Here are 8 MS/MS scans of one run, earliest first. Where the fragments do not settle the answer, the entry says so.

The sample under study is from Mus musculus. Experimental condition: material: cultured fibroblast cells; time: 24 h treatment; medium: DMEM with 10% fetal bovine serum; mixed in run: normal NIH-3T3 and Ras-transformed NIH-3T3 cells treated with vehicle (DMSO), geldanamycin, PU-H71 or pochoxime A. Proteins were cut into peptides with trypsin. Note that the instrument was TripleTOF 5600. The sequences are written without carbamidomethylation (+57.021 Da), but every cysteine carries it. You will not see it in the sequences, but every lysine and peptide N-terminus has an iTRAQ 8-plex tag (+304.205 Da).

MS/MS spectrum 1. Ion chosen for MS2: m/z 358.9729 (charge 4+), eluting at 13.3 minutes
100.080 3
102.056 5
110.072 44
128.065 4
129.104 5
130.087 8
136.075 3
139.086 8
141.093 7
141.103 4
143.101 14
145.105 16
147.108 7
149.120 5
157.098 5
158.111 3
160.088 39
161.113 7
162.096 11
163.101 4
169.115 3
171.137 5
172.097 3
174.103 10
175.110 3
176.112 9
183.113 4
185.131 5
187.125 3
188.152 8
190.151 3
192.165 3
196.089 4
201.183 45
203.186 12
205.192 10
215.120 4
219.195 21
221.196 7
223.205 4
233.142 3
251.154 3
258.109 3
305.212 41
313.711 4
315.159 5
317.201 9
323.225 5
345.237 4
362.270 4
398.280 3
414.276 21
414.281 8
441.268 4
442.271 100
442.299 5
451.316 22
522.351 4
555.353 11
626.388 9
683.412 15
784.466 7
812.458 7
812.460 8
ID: HLAGEVAK, probability 0.90
Precursor error: -2.4 ppm
Share of listed intensity explained: 41%
Species: Mus musculus
Identified fragments: 451.316 (y1); 522.351 (y2); 442.271 (b1); 555.353 (b2); 626.388 (b3); 683.412 (b4); 812.458 (b5); 414.276 (a1); 258.109 (int AGE); 110.072 (imm. H); 305.212 (tag ion)

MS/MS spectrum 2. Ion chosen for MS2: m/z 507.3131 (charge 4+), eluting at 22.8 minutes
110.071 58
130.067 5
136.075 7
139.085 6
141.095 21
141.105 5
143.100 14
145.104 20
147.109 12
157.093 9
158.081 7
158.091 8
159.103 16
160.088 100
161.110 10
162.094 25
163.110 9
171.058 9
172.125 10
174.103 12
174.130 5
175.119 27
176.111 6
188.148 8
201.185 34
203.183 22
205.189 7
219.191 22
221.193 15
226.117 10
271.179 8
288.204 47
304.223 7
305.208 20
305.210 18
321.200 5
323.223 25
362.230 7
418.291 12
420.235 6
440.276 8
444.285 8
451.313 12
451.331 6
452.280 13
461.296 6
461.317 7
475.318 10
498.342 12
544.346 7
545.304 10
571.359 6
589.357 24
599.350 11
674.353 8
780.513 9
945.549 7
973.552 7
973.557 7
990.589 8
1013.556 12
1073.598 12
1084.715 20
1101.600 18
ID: LGNPQQPGKPLIR, probability 0.90
Precursor error: -3.7 ppm
Share of listed intensity explained: 19%
Species: Mus musculus
Identified fragments: 175.119 (y1); 288.204 (y2); 498.342 (y4); 1084.715 (y7); 418.291 (b1); 475.318 (b2); 589.357 (b3); 158.091 (y1-NH3); 271.179 (y2-NH3); 571.359 (b3-H2O)

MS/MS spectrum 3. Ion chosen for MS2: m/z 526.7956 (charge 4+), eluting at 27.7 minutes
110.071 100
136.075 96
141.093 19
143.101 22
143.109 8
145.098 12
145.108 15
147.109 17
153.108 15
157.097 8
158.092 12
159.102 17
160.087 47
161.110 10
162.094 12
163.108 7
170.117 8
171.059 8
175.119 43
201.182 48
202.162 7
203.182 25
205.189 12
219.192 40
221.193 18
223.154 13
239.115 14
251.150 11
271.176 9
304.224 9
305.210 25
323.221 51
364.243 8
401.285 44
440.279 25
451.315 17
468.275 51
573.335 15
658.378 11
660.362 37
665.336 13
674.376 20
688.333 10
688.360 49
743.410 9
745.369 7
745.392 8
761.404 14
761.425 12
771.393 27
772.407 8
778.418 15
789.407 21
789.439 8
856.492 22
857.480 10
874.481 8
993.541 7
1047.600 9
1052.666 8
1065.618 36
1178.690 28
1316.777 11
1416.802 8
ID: not identified

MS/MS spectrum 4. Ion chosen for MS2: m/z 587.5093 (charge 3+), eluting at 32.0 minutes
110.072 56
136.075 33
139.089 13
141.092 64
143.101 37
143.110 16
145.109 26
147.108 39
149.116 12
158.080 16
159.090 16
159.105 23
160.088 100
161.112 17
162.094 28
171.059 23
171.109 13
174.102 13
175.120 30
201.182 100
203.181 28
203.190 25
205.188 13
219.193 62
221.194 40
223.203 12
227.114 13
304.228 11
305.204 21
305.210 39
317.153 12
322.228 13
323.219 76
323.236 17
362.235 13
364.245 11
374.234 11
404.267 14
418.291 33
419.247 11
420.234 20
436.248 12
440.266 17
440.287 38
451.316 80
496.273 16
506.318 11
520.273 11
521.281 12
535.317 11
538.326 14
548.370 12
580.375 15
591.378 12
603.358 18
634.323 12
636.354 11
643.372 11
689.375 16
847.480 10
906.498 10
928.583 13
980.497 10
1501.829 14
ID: not identified

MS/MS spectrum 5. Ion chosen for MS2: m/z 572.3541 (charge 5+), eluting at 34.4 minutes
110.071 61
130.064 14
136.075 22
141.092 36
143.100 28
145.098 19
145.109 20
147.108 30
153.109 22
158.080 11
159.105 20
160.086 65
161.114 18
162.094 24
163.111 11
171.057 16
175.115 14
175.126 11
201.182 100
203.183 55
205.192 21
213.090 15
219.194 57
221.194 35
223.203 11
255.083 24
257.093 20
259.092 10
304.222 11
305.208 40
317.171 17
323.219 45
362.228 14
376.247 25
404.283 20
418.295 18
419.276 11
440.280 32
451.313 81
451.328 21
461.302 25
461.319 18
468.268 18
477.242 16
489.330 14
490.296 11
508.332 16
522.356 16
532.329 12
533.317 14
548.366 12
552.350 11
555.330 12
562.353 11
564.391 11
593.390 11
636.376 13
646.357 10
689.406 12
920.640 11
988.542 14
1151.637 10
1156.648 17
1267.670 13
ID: ALKPEVDKLNIMAAK, probability 0.55
Identified fragments: 451.313 (y1); 522.356 (y2); 593.390 (y3); 376.247 (b1); 489.330 (b2); 461.319 (b3 2+)

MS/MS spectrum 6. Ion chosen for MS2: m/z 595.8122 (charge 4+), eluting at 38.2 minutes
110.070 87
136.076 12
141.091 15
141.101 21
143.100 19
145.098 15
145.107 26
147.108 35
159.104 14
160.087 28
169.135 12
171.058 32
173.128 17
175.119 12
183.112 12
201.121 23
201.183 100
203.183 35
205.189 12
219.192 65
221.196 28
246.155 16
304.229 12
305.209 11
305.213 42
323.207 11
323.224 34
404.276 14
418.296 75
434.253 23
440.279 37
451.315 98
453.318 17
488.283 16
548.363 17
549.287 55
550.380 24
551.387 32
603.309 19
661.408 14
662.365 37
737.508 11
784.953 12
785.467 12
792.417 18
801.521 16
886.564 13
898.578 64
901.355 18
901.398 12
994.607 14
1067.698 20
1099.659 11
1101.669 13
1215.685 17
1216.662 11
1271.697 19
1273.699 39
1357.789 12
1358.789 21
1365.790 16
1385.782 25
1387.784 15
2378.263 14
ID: no reliable match

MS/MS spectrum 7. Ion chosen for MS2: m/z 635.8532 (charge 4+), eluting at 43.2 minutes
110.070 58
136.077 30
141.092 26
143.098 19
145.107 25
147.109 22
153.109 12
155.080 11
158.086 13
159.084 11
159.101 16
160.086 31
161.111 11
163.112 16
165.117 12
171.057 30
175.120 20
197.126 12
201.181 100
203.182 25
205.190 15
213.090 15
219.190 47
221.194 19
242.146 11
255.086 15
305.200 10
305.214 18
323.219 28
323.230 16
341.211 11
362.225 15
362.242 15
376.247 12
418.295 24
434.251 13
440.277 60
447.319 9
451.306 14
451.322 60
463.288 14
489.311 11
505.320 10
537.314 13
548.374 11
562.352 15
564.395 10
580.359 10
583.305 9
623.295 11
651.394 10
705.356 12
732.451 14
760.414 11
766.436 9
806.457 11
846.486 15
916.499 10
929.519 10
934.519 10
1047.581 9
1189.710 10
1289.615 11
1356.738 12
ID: unassigned

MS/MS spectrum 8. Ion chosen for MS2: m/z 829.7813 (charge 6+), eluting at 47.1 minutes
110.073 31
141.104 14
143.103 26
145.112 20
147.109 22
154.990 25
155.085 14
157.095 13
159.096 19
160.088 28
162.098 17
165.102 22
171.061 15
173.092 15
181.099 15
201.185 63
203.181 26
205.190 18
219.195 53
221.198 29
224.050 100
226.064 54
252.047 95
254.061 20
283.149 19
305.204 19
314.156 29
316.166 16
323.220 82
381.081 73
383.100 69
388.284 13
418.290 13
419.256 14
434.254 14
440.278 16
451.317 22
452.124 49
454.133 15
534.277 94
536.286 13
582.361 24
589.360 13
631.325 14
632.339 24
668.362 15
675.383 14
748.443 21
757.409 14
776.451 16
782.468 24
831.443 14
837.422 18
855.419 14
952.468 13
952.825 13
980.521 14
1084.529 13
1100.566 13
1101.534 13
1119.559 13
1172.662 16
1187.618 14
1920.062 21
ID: unknown